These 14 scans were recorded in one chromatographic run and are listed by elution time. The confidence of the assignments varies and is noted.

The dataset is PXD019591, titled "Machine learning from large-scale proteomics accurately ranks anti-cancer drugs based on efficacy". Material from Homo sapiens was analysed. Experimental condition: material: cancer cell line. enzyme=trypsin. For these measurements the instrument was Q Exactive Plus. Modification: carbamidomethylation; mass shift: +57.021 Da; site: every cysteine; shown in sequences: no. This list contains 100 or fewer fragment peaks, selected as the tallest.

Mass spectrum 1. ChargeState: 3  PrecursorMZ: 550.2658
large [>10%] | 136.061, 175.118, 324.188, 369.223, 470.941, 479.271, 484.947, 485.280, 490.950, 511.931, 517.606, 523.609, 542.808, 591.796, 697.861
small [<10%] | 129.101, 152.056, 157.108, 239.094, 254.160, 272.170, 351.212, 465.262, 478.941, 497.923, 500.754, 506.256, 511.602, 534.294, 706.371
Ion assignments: p-H3PO4+++ (517.606) | b10-H3PO4++ (591.796) | y3 (369.223) | y1 (175.118) | b6-H3PO4++ (324.188) | y1-H2O (157.108) | b2 (254.160) | b3 (351.212) | y2 (272.170)
Match: RPPRAS(+79.97)PTRT(+79.97)PPR
Est. probability: 0.95
Competing matches: none in contention
Elemental formula: C63H111N25O23P2
Share of listed intensity explained: 44%
From protein: Uncharacterized protein DKFZp434B061 (Q9UF83)

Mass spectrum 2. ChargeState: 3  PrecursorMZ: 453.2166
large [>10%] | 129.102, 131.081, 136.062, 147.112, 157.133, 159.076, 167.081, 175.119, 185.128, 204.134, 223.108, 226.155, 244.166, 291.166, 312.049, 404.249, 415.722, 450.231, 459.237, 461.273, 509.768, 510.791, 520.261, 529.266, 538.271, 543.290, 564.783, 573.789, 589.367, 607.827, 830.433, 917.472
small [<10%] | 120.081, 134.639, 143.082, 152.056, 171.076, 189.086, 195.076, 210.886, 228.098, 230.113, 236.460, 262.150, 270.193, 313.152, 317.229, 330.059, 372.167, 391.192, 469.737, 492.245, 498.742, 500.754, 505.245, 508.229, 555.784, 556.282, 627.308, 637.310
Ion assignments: y10-H3PO4++ (459.237) | y12-H3PO4++ (538.271) | a2 (157.133) | y13-H3PO4++ (573.789) | y1-H2O (129.102) | y11-H3PO4++ (509.768) | y9-H3PO4 (830.433) | b2 (185.128) | y10-H3PO4 (917.472) | y3 (291.166) | y5 (461.273) | y9-H3PO4++ (415.722) | y1 (147.112) | y2 (204.134) | y6 (589.367) | int GT (159.076) | int GT-CO (131.081) | y4 (404.249) | int TS-H2O (171.076) | int AGT (230.113) | y10++ (508.229) | int TS (189.086)
Match: LAGTSGS(+79.97)DKGLSGK
Est. probability: 0.98
Competing matches: none in contention
Elemental formula: C52H93N16O24P
Share of listed intensity explained: 56%
From protein: Thymocyte nuclear protein 1 (THYN1, Q9P016)

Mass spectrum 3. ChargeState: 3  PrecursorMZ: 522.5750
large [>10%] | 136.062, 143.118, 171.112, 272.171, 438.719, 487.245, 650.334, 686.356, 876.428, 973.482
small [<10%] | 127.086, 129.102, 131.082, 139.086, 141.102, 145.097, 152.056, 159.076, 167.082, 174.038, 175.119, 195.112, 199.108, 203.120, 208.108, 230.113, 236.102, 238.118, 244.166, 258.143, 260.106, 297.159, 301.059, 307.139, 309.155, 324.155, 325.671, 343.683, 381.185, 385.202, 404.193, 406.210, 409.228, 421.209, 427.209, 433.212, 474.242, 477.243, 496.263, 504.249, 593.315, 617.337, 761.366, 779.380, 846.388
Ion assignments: y9++ (487.245) | y8++ (438.719) | y6 (650.334) | y8 (876.428) | y9 (973.482) | a2 (143.118) | b2 (171.112) | y2 (272.171) | y7 (779.380) | y5 (593.315) | y1 (175.119) | y6++ (325.671) | y4 (496.263) | int PPE (324.155) | y5++ (297.159) | int AS-CO (131.082) | y3 (409.228) | y7-H2O++ (381.185) | int AS (159.076) | int PP (195.112) | y7-H2O (761.366) | b3 (258.143)
Match: VASS(+79.97)PAPPEGPSHPR
Est. probability: 0.95
Competing matches: VAS(+79.97)SPAPPEGPSHPR 0.05
Elemental formula: C64H101N20O24P
Share of listed intensity explained: 67%
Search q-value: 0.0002
From protein: Citron Rho-interacting kinase (CIT, O14578)

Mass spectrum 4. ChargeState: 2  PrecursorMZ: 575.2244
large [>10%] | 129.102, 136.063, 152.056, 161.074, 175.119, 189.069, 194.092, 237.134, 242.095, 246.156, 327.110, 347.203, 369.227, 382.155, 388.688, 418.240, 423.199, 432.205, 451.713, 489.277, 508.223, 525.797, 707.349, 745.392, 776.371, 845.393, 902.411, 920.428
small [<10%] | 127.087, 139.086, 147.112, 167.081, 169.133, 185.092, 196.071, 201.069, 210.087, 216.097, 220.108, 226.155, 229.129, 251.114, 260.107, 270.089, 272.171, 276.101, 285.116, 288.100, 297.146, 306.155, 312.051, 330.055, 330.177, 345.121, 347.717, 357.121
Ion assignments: y8-H3PO4++ (388.688) | y5 (489.277) | y8-H3PO4 (776.371) | y10-H3PO4 (920.428) | b2 (189.069) | y7 (707.349) | y4 (418.240) | y1 (175.119) | y9-H3PO4++ (432.205) | y3 (347.203) | a2 (161.074) | y2 (246.156) | b4-H3PO4 (345.121) | b3 (276.101) | y2-NH3 (229.129) | y3-NH3 (330.177)
Match: MGSS(+79.97)MSAATAR
Est. probability: 0.98
Competing matches: none in contention
Elemental formula: C40H73N14O19PS2
Share of listed intensity explained: 50%
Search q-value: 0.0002
From protein: Serine/threonine-protein kinase 32C (STK32C, Q86UX6)

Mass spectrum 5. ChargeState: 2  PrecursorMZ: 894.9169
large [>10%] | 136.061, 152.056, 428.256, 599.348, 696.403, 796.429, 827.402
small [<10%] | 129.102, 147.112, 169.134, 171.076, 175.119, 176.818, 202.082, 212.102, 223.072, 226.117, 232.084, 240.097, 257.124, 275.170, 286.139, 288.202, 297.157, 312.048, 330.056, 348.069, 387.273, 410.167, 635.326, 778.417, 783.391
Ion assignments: y7 (696.403) | y6 (599.348) | b2-NH3 (240.097) | int PQA (297.157) | y1-H2O (129.102) | y1 (147.112) | y3 (275.170) | b2 (257.124) | int STP (286.139)
Match: QQSTPQAANS(+79.97)PPNLGAK
Est. probability: 0.50
Competing matches: QQST(+79.97)PQAANSPPNLGAK 0.30; QQS(+79.97)TPQAANSPPNLGAK 0.10
From protein: Lysine-specific demethylase 3A (KDM3A, Q9Y4C1)

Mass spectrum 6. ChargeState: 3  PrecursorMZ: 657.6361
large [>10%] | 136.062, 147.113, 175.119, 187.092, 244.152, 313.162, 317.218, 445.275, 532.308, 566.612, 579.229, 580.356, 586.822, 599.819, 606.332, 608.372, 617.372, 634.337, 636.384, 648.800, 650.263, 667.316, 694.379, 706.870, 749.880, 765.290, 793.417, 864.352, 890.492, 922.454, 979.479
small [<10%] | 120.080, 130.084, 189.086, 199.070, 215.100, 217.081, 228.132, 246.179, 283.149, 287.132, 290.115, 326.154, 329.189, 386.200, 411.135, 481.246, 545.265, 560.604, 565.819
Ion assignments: b7 (765.290) | y10 (979.479) | b7-H3PO4 (667.316) | b8 (864.352) | y6 (532.308) | b3-H3PO4 (313.162) | y8 (793.417) | b6 (650.263) | b5 (579.229) | y5 (445.275) | y3 (317.218) | y1 (147.113) | y9 (922.454) | b3 (411.135) | y11-H2O++ (545.265) | y1-NH3 (130.084) | b5-H3PO4 (481.246) | imm F (120.080) | y2 (246.179) | int VQ (228.132) | int DV (215.100) | b5++ (290.115) | int SGAA (287.132)
Match: RSS(+79.97)PAADVQGENFSGAAVK
Est. probability: 0.75
Competing matches: RS(+79.97)SPAADVQGENFSGAAVK 0.25
From protein: Isoform 3 of Leukocyte immunoglobulin-like receptor subfamily B member 4 (LILRB4, Q8NHJ6-3)

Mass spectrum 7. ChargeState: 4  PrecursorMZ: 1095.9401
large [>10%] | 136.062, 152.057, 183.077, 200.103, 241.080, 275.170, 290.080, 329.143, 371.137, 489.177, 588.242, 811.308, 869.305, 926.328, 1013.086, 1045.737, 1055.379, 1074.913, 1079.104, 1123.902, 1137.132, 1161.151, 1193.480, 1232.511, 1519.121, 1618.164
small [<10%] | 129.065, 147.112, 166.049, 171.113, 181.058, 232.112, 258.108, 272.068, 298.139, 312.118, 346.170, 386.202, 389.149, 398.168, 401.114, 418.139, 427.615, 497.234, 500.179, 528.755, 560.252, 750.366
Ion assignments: y27-H3PO4++ (1519.121) | b2 (200.103) | y7 (811.308) | y29-H3PO4++ (1618.164) | b2-NH3 (183.077) | y27+++ (1045.737) | b3 (329.143) | y3 (275.170) | y8 (926.328) | y9 (1055.379) | b5 (588.242) | int EC (290.080) | y32+++ (1193.480) | y15-H3PO4++ (869.305) | b4 (489.177) | int ECV-H2O (371.137) | int QE (258.108) | int EC-H2O (272.068) | b3-NH3 (312.118) | y1 (147.112) | int QEC (418.139) | int ECV (389.149) | y4-H2O (386.202) | int GA (129.065)
Match: AQECVSQASSPTPPHGYAHQPALMHSES(+79.97)MEEDCSCEGAK
Est. probability: 0.50
Competing matches: AQECVSQASSPTPPHGYAHQPALMHS(+79.97)ESMEEDCSCEGAK 0.35
From protein: Serine/threonine-protein kinase SIK3 (SIK3, Q9Y2K2)

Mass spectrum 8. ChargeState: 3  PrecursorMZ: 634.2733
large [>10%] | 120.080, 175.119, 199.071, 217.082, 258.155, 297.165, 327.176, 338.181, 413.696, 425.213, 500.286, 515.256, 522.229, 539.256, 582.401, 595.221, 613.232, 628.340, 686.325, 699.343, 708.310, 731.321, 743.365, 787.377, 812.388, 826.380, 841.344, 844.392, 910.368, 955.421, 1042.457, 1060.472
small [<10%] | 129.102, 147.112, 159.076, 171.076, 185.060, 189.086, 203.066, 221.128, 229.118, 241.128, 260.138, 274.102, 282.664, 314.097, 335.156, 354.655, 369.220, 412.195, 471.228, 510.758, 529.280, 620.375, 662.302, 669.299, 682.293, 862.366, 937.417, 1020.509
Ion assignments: y7 (844.392) | y5 (686.325) | y4 (539.256) | y7-H2O (826.380) | b7-H3PO4 (743.365) | b5-H2O (595.221) | b7 (841.344) | imm F (120.080) | y3 (425.213) | b8-H2O (910.368) | y6 (787.377) | y7-H2O++ (413.696) | b6-H2O (708.310) | y1 (175.119) | b5 (613.232) | y8-H2O (955.421) | b5-H3PO4 (515.256) | b2 (258.155) | b3-H3PO4 (327.176) | y9-H2O (1042.457) | int SE (217.082) | y4-NH3 (522.229) | y2 (338.181) | int SE-H2O (199.071) | y9 (1060.472) | b6-H3PO4 (628.340) | int DS (203.066) | y5-NH3 (669.299) | int ST (189.086) | int GT (159.076) | int ST-H2O (171.076) | int LD (229.118) | b2-NH3 (241.128) | b6-H2O++ (354.655) | y5-NH3++ (335.156) | int SEG (274.102)
Match: RTS(+79.97)STLDSEGTFNSYR
Est. probability: 0.80
Competing matches: RTSS(+79.97)TLDSEGTFNSYR 0.10
From protein: TBC1 domain family member 5 (TBC1D5, Q92609)

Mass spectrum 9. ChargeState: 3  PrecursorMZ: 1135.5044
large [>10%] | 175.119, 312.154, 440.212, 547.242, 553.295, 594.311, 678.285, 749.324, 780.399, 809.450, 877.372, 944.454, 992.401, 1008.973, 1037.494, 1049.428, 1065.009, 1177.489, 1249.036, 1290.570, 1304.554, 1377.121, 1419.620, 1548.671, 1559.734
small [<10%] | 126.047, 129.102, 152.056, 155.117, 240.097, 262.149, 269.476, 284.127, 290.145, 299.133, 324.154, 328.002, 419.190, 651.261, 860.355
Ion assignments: y9 (1049.428) | y10 (1177.489) | y7 (877.372) | b18-H3PO4++ (1008.973) | y11 (1290.570) | b4-H3PO4 (440.212) | y12 (1419.620) | b5-H3PO4 (553.295) | b7-H3PO4 (809.450) | b3-H3PO4 (312.154) | y13 (1548.671) | y8 (992.401) | y5 (678.285) | y4 (547.242) | y1 (175.119) | y23-H2O++ (1304.554) | b11-H3PO4++ (594.311) | b17-H3PO4++ (944.454) | y6 (749.324) | y7-NH3 (860.355) | y2 (290.145) | y3 (419.190)
Match: S(+79.97)IEQLKQPGSHLEEAEEELQGDQAMQEDR
Est. probability: 0.99
Competing matches: none in contention
Elemental formula: C136H219N40O58PS
Share of listed intensity explained: 75%
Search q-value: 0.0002
From protein: Histone deacetylase 9 (HDAC9, Q9UKV0)

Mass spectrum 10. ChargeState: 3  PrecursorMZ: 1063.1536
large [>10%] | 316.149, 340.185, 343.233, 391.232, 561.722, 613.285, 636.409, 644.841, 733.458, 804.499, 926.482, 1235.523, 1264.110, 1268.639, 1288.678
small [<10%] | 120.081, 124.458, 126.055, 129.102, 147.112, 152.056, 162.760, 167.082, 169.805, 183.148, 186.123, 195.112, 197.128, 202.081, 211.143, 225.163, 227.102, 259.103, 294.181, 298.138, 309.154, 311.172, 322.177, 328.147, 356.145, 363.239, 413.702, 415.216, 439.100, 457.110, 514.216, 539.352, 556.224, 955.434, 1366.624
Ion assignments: y7 (733.458) | y12 (1288.678) | y3 (343.233) | y6 (636.409) | int PPPV (391.232) | y8 (804.499) | b10-H2O (1235.523) | b5-H3PO4 (613.285) | y12++ (644.841) | int VES (316.149) | b9-H2O++ (561.722) | b11-H3PO4 (1268.639) | y5 (539.352) | y1 (147.112) | int PEEEA (556.224) | int EAP (298.138) | int PV (197.128) | int PE (227.102) | b8-H3PO4 (955.434) | b4-H3PO4 (514.216) | b11 (1366.624) | b7-H3PO4++ (413.702) | y1-H2O (129.102) | int PPV (294.181) | int GNS (259.103) | int PEE (356.145) | int PP (195.112) | int NS (202.081)
Match: CRQS(+79.97)VNVESILGNSCDPEEEAPPPVPVK
Est. probability: 0.90
Competing matches: none in contention
Elemental formula: C130H212N37O50PS2
Share of listed intensity explained: 83%
From protein: Phosphoprotein associated with glycosphingolipid-enriched microdomains 1 (PAG1, Q9NWQ8)

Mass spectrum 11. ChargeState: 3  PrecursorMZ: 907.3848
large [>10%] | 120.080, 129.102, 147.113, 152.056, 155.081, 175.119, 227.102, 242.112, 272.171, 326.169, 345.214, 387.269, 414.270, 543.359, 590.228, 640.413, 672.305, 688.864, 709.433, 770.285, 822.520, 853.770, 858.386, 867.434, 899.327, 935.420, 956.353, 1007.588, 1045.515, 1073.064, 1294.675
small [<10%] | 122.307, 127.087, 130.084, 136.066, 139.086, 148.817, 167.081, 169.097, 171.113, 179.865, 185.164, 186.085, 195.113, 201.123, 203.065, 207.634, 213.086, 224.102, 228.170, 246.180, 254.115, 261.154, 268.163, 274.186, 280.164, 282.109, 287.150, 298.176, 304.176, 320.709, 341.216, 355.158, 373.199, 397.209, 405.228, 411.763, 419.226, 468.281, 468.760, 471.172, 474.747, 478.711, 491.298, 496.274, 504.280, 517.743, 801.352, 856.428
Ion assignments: y6 (640.413) | y8-H3PO4 (822.520) | y3 (387.269) | y13-H3PO4 (1294.675) | y1 (175.119) | y7-H3PO4 (709.433) | b6 (770.285) | y10-H3PO4 (1007.588) | b8 (956.353) | b6-H3PO4 (672.305) | b7 (899.327) | imm F (120.080) | y5 (543.359) | int GP (155.081) | int PGS (242.112) | b11-H2O++ (590.228) | b7-H3PO4 (801.352) | b3-H3PO4 (373.199) | y8-H3PO4++ (411.763) | b3 (471.172) | y2 (274.186) | int PGS-H2O (224.102) | b2 (304.176) | b2-NH3 (287.150) | int GP-CO (127.087) | y6++ (320.709) | int SD (203.065) | int GQ (186.085)
Match: FRS(+79.97)PSDEGPGSMGDDGQLS(+79.97)PGVLVR
Est. probability: 0.98
Competing matches: none in contention
Elemental formula: C107H172N32O45P2S
Share of listed intensity explained: 50%
From protein: Mitogen-activated protein kinase kinase kinase kinase 1 (MAP4K1, Q92918)

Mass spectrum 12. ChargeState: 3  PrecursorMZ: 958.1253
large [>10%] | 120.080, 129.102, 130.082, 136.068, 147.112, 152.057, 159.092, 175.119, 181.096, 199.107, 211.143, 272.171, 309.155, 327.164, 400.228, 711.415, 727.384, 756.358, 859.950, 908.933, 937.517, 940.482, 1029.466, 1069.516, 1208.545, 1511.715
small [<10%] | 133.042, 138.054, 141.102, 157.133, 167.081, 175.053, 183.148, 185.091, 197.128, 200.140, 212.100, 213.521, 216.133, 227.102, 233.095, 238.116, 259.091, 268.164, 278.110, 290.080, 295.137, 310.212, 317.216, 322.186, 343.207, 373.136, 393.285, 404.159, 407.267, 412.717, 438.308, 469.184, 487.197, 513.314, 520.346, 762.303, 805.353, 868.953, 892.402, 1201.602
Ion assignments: y7 (711.415) | y15-H3PO4 (1511.715) | b8 (937.517) | y10 (940.482) | b6 (727.384) | y11 (1069.516) | y4 (400.228) | int PTQ (327.164) | int PTQ-H2O (309.155) | y1 (175.119) | y15-H3PO4++ (756.358) | int PT (199.107) | int LP (211.143) | int PT-H2O (181.096) | imm F (120.080) | int PV (197.128) | y15++ (805.353) | b7++ (412.717) | int PVL (310.212) | int LP-CO (183.148) | y5 (513.314) | b2 (290.080) | int EE (259.091) | int PVLPL (520.346) | int KPVL (438.308) | a1 (133.042) | y3 (343.207) | int EEGG (373.136) | int PVLP (407.267) | int LGP (268.164)
Match: CEKPVLPLPTQPS(+79.97)FEEGGDPTLGPAR
Est. probability: 0.90
Competing matches: none in contention
Elemental formula: C123H195N32O43PS
Share of listed intensity explained: 56%
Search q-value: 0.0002
From protein: Zinc finger protein 469 (ZNF469, Q96JG9)

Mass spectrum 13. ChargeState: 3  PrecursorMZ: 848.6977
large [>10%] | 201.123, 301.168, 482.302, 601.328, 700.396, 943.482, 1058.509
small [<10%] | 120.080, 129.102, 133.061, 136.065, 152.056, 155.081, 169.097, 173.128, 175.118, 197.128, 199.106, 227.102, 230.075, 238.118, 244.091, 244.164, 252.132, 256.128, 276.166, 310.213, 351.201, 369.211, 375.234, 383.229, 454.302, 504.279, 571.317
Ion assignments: y5 (601.328) | y6 (700.396) | y5++ (301.168) | y8 (943.482) | b2 (201.123) | y9 (1058.509) | a2 (173.128) | int PE (227.102) | y3 (375.234) | b4-H3PO4 (383.229) | y4 (504.279) | y1 (175.118) | y2 (276.166) | int NE (244.091) | int PE-CO (199.106) | int VP (197.128) | int DN (230.075)
Match: SLLS(+79.97)VSSGMEGDNEDNEVPEVTR
Est. probability: 0.65
Competing matches: SLLSVSS(+79.97)GMEGDNEDNEVPEVTR 0.15; SLLSVS(+79.97)SGMEGDNEDNEVPEVTR 0.10
From protein: Phosphoinositide 3-kinase adapter protein 1 (PIK3AP1, Q6ZUJ8)

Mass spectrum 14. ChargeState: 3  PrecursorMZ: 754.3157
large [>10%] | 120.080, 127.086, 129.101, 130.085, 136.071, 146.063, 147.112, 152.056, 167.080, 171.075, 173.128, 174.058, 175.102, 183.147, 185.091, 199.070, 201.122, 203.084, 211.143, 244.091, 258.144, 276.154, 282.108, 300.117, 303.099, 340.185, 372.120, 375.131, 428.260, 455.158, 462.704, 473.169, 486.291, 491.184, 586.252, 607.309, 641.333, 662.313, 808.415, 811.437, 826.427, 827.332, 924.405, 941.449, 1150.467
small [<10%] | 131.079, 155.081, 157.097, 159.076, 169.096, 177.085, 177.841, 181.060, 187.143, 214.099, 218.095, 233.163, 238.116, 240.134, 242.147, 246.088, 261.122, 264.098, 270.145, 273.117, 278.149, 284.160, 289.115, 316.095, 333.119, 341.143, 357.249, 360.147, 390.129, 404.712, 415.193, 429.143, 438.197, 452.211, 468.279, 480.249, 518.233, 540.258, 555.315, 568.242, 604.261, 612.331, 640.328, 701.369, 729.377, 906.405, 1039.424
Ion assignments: y8 (924.405) | b4-H2O (473.169) | y4 (486.291) | b1 (174.058) | y8++ (462.704) | y8-H3PO4 (826.427) | b2 (303.099) | b3-H2O (372.120) | b5-H2O (586.252) | a1 (146.063) | int LS-CO (173.128) | int DPS-H2O (282.108) | b4 (491.184) | y1-H2O (129.101) | y1 (147.112) | y9-H3PO4 (941.449) | int DPS (300.117) | y10-NH3 (1150.467) | int MQD (375.131) | int LS (201.122) | int PL (211.143) | int PL-CO (183.147) | int PLE (340.185) | y2 (276.154) | int QD (244.091) | int PS (185.091) | y2-H2O (258.144) | y1-NH3 (130.085) | int PS-H2O (167.080) | y9 (1039.424) | y5-H3PO4 (555.315) | y7-H3PO4 (729.377) | b5 (604.261) | int QDP (341.143) | int SA (159.076) | b3 (390.129) | y4-H2O (468.279) | int NM (246.088) | int PS-CO (157.097) | int SNM (333.119) | int ASN (273.117) | int SASN (360.147) | int NM-CO (218.095)
Match: (+42.01)-MESTLSASNMQDPSSS(+79.97)PLEK
Est. probability: 0.90
Competing matches: (+42.01)-MESTLSASNMQDPSS(+79.97)SPLEK 0.05
Elemental formula: C88H146N23O40PS2
Share of listed intensity explained: 62%
From protein: Scm-like with four MBT domains protein 2 (SFMBT2, Q5VUG0)